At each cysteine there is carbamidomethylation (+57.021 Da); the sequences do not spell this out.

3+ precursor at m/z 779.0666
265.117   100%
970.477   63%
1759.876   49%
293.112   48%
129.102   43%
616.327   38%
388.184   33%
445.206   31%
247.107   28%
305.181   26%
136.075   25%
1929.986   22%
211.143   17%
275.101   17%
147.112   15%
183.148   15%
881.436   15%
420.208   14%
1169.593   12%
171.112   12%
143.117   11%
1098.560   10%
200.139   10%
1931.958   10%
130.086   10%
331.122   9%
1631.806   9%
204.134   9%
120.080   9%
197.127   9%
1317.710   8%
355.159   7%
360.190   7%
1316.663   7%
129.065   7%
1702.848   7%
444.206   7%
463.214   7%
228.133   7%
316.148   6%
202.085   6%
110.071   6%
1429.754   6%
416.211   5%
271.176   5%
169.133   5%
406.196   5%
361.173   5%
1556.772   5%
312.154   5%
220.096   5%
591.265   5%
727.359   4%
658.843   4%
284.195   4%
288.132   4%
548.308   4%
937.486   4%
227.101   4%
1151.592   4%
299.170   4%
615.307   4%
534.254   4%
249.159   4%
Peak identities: 120.080 [Imm-F]; 129.065 [int. GA]; 129.102 [y1-H2O]; 130.086 [y1-NH3]; 136.075 [Imm-Y]; 143.117 [int. LG-CO]; 147.112 [y1]; 169.133 [int. PV-CO]; 171.112 [int. LG]; 197.127 [int. PV]; 200.139 [int. AK]; 204.134 [y2]; 227.101 [int. PE]; 228.133 [int. GLG]; 265.117 [a2]; 275.101 [b2-H2O]; 284.195 [int. LGL]; 293.112 [b2]; 299.170 [int. GLGA]; 305.181 [y3]; 312.154 [int. PVD]; 316.148 [int. SDI]; 331.122 [int. GASD]; 355.159 [int. PEQ]; 388.184 [b3-H2O]; 406.196 [b3]; 420.208 [y4]; 445.206 [b4-H2O]; 463.214 [b4]; 615.307 [b6-H2O]; 616.327 [y6]; 658.843 [y12++]; 727.359 [y7-NH3]; 970.477 [y9]; 1098.560 [y10]; 1151.592 [y11-H2O]; 1169.593 [y11]; 1316.663 [y12]; 1429.754 [y13]; 1631.806 [y15]; 1702.848 [y16]; 1759.876 [y17]; 1929.986 [y19]
Proposed sequence: EYLGLGASDIFAKPEQPVDTGK
Certainty: 99%
PTMs: none | Molecular formula: C105H163N25O35 | Calculated mass: 2334.1743 Da | Mass error: +1.6 ppm | Share of listed intensity explained: 81% | Backbone bonds with an ion: 16 of 21 | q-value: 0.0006 | Residues the ladder does not order: E1-Y2, S8-D9, P14-Q16, P17-V18

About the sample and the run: The proteins underwent trypsin digestion. Instrument used: Q Exactive. Fragment m/z values are singly charged equivalents where a charge could be assigned, and as recorded otherwise.